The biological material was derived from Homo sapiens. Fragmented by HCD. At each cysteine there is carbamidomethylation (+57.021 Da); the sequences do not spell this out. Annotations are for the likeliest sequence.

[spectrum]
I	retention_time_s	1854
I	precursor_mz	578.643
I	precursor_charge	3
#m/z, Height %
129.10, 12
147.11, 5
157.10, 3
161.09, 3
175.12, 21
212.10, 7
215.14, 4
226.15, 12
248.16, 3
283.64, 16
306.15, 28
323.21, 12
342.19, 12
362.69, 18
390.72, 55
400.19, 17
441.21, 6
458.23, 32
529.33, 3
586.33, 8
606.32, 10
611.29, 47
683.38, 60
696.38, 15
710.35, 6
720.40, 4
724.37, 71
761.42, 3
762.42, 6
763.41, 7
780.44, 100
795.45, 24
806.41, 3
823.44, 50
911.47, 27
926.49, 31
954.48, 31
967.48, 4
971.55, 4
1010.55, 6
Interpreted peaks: 175.12 is y1, 458.23 is y4, 586.33 is y5, 683.38 is y6, 342.19 is y6²⁺, 780.44 is y7, 390.72 is y7²⁺, 911.47 is y8, 1010.55 is y9, 400.19 is b3, 611.29 is b5, 306.15 is b5²⁺, 724.37 is b6, 362.69 is b6²⁺, 823.44 is b7, 954.48 is b8, 441.21 is y4-NH3, 762.42 is y7-H2O, 763.41 is y7-NH3, 806.41 is b7-NH3, 696.38 is a6, 795.45 is a7, 926.49 is a8, 212.10 is int NP, 226.15 is int PK, 323.21 is int PPK, 606.32 is int PPKPAD
Plausible peptides:
1) RENPNLVMPPKPADR, probability 99%
Modifications: none; Theoretical neutral mass: 1732.9043 Da; Explained intensity: 91%; Bond coverage: 9 of 14; Source protein: Protein flightless-1 homolog (FLII, Q13045)